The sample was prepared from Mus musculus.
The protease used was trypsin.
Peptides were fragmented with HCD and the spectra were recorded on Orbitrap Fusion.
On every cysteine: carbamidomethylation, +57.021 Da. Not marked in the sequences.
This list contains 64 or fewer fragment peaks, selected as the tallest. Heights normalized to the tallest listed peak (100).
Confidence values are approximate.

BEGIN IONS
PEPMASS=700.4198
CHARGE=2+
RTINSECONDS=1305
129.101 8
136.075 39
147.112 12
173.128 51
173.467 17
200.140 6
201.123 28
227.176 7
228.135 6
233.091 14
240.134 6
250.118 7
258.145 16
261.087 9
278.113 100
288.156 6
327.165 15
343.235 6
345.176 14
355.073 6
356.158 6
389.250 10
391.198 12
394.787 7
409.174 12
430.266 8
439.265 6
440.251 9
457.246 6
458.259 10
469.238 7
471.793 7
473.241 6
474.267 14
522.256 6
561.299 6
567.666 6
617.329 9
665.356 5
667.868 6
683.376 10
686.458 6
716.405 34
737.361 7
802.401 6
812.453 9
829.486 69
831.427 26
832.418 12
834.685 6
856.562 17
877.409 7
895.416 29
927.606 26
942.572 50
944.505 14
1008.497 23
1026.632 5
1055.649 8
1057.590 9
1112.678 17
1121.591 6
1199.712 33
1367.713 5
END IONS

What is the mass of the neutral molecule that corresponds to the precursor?
Taking the proton mass 1.00728 off the m/z and then multiplying by 2 gives 1398.825 Da.

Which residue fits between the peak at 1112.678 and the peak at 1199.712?
The residue matching the gap of 87.034 is serine (S), residue mass 87.032.

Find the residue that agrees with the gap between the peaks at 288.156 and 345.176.
The separation is 57.020, consistent with glycine (G) at residue mass 57.021.

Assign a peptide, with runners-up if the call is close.
SLSGLILK[+114.0429]NNVK
How sure: very strong, 99%

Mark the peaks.
m/z 129.101: y1-H2O
m/z 147.112: y1
m/z 173.128: a2
m/z 201.123: b2
m/z 227.176: LI internal
m/z 240.134: LSG-H2O internal
m/z 258.145: LSG internal
m/z 288.156: b3
m/z 327.165: b4-H2O
m/z 345.176: b4
m/z 430.266: a5
m/z 440.251: b5-H2O
m/z 458.259: b5
m/z 471.793: y7(2+)
m/z 474.267: y4
m/z 716.405: y5
m/z 829.486: y6
m/z 942.572: y7
m/z 1055.649: y8
m/z 1112.678: y9
m/z 1199.712: y10
Apparently also in the isolation window: YNILGTNTIM[+15.9949]DK, charge 2, m/z 699.85; its peaks: b2 278.113, b3 391.198, y3 409.174, y4 522.256, b5 561.299, y8 895.416, y9 1008.497, y10 1121.591